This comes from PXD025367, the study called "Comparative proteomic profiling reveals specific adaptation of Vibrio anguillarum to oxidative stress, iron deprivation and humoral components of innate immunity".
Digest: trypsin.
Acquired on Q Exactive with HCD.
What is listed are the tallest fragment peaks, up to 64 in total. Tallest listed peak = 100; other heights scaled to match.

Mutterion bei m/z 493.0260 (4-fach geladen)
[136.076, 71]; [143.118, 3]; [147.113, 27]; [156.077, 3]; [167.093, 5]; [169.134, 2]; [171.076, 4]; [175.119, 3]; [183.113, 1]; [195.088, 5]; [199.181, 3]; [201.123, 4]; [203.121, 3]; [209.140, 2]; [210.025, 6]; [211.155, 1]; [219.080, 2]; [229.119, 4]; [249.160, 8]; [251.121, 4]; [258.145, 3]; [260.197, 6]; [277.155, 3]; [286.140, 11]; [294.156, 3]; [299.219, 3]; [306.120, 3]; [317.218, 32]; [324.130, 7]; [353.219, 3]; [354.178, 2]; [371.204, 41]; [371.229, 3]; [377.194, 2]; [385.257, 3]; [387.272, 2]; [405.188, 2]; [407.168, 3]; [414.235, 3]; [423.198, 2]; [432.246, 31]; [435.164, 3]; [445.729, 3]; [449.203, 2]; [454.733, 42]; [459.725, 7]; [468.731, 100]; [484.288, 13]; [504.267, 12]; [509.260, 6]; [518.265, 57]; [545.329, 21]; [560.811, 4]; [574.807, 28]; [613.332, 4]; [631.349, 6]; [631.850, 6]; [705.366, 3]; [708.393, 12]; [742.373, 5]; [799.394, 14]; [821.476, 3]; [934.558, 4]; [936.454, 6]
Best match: RVDLEEGHVIIYLDGLK (low, 50%) or RVDLEEGHVIIYIDGLK (low, 50%)
Mass alone cannot separate the I and L versions.
Measured neutral mass: 1968.075 Da
Peak identities (top candidate):
468.73 b8++
136.08 Imm-Y
518.27 b9++
371.20 b3
317.22 y3
432.25 y4
574.81 b10++
147.11 y1
545.33 y5
799.39 b7
484.29 b4
708.39 y6
286.14 int(LDG)
249.16 int(IY-CO)
459.73 b8-H2O++
324.13 int(EGH)
260.20 y2
509.26 b9-H2O++
936.45 b8
631.85 b11++ isotope
631.35 b11++
195.09 int(GH)
167.09 int(GH-CO)
742.37 b6
229.12 int(DL)
613.33 b5
934.56 y8
201.12 int(DL-CO)
414.24 y4-H2O
277.16 int(IY)
821.48 y7
306.12 int(EGH-H2O)
294.16 int(GHV)
449.20 int(YLDG)
354.18 b3-NH3
423.20 int(EGHV)